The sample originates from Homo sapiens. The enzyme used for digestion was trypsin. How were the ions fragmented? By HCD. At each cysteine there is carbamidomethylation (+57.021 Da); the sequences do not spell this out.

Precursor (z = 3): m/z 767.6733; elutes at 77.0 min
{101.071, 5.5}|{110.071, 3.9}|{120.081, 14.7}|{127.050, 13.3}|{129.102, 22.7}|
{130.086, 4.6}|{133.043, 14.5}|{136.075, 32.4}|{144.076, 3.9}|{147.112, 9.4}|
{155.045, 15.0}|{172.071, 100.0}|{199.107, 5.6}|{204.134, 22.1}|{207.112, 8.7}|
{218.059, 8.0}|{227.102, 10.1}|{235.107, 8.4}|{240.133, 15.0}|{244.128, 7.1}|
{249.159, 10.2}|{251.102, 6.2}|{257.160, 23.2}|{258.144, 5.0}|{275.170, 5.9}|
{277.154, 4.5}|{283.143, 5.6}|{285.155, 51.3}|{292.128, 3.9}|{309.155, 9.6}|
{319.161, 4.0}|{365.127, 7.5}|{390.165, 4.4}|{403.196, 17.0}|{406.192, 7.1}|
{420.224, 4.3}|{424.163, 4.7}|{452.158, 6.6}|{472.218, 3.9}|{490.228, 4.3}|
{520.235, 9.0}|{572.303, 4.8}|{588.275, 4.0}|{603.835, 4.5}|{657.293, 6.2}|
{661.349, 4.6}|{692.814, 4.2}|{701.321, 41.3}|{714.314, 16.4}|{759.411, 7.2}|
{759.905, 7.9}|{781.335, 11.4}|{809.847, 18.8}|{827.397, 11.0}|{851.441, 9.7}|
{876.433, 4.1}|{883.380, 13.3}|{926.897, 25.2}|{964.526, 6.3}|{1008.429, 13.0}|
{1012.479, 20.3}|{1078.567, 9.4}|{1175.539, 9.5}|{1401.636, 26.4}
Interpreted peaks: y1 +K 147.11 | y2 +G 204.13 | y3 +D 319.16 | y4 +S 406.19 | y5 +N 520.24 | y6 +H 657.29 | y7 +G 714.31 | y8 +L 827.40 | y10 +GQ 1012.48 | y11 +Y 1175.54 | y11++ 588.28 | y13 +PE 1401.64 | y13++ 701.32 | y14++ +C 781.34 | y15++ +G 809.85 | y16++ +F 883.38 | y17++ +S 926.90 | y18++ +Y 1008.43 | b2 +GN 172.07 | b3 +L 285.16 | y1-H2O 129.10 | y1-NH3 130.09 | y13-NH3++ 692.81 | b2-NH3 155.05 | a2 144.08 | a3 257.16 | int. PE-CO 199.11 | int. SF-CO 207.11 | int. GC 218.06 | int. PE 227.10 | int. SF 235.11 | int. LY-CO 249.16 | int. YS 251.10 | int. LY 277.15 | int. SFG 292.13 | int. FGC 365.13 | int. PEY 390.17 | int. SFGC 452.16 | immonium Q 101.07 | immonium H 110.07 | immonium F 120.08 | immonium C(cam) 133.04 | immonium Y 136.08
Assignment: GNLYSFGCPEYGQLGHNSDGK picked at isotope +1 (0.90)
Elemental formula: C99H142N28O34S; Theoretical neutral mass: 2298.9964 Da; Intensity explained: 81%; Taxon: Homo sapiens; Neutral mass: 2299.998 Da (M+1 peak)
Apparently also in the isolation window: LTDKNLGFQMLQK, charge 2, m/z 768.41; its peaks: y2 275.17 | b5 572.30 | y7 851.44 | y8 964.53 | y9 1078.57